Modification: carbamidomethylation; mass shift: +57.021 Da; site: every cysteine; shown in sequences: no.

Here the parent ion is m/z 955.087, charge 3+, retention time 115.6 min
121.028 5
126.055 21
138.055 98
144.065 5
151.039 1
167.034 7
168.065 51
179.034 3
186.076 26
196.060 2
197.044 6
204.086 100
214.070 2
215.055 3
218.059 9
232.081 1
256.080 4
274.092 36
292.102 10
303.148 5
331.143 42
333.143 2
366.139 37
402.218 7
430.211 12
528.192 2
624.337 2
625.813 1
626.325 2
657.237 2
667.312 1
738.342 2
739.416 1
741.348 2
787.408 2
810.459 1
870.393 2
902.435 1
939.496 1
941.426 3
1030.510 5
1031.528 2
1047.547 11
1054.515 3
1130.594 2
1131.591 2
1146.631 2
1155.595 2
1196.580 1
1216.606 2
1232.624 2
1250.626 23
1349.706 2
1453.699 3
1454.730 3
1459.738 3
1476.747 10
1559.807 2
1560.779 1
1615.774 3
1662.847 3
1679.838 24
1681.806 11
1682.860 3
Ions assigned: 667.312 [y5+], 738.342 [y6+], 1047.547 [y9+], 218.059 [b2+], 331.143 [b3+], 430.211 [b4+], 626.325 [b6+], 739.416 [b7+], 810.459 [b8+], 939.496 [b9+], 1216.606 [b11+], 1030.510 [y9-NH3+], 303.148 [a3+], 402.218 [a4+], 138.055 [HexNAc fragment oxonium], 144.065 [HexNAc fragment oxonium], 168.065 [HexNAc-2H2O oxonium], 186.076 [HexNAc-H2O oxonium], 204.086 [HexNAc oxonium], 274.092 [NeuAc-H2O oxonium], 292.102 [NeuAc oxonium], 366.139 [HexHexNAc oxonium], 528.192 [Hex2HexNAc oxonium], 657.237 [HexHexNAcNeuAc oxonium], 1476.747 [Y0+], 1679.838 [Y1+], 624.337 [int PVLAEN]
Match: CGLVPVLAENYN[Glycan:HexNAc3Hex3NeuAc1]K
Confidence in the match: high, 90%
Other possibilities: none
Modifications: an N-glycan of composition HexNAc3Hex3NeuAc1 on N12
Matched intensity: 78%
Bonds covered: 8 of 12
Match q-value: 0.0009
Protein match: Serotransferrin (TF, P02787)

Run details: Sample species: Homo sapiens. Protein digestion was performed with trypsin. Instrument and fragmentation method: LTQ Orbitrap Elite, HCD.